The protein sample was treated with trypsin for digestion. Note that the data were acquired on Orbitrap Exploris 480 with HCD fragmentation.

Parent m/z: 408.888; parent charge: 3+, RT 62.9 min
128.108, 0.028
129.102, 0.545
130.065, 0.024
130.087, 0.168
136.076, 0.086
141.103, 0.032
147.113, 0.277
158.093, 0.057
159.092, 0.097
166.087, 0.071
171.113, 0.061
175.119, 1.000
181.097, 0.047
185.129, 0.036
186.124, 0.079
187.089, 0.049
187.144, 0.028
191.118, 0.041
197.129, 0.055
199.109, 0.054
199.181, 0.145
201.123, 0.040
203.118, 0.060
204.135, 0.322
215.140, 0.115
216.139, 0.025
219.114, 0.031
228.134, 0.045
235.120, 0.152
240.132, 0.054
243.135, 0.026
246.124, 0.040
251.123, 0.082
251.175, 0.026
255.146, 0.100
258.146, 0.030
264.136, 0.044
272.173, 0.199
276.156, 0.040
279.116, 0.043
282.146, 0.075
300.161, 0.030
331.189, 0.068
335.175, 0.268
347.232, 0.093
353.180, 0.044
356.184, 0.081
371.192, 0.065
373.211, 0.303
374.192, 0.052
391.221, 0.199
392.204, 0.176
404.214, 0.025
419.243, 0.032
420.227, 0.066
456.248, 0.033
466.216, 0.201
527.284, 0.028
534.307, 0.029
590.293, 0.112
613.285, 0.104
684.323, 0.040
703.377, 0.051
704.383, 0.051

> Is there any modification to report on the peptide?
The answer is no.

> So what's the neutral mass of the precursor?
1223.642 Da, which is the difference m/z − 1.00728 multiplied by 3.

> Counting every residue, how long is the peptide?
It contains 11 residues.

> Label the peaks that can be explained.
147.113  y1
204.135  y2
335.175  y3
466.216  y4
613.285  y5
684.323  y6
371.192  y10 3+
129.102  y1-H2O
130.087  y1-NH3
186.124  y2-H2O

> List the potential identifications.
LKPTTAFMMGK 99%